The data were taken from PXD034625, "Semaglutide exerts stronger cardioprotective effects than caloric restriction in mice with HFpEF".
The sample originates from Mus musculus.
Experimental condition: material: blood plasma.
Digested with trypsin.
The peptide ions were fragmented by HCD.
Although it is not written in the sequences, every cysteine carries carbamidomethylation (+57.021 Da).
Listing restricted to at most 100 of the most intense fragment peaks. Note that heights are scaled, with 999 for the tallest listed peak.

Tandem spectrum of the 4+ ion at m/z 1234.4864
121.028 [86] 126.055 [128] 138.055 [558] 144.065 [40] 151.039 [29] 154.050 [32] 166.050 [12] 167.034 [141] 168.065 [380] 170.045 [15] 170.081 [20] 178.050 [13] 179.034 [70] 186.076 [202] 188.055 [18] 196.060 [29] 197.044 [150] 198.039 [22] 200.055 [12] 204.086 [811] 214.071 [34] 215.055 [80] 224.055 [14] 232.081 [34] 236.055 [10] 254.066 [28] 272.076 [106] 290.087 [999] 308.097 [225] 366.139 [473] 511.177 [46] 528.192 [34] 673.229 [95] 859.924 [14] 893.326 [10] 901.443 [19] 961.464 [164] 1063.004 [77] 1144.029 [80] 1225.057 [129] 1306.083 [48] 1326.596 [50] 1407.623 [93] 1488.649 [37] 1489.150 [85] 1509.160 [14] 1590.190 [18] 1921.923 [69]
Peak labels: none made
Possible peptides: none found
Precursor neutral mass: 4933.916 Da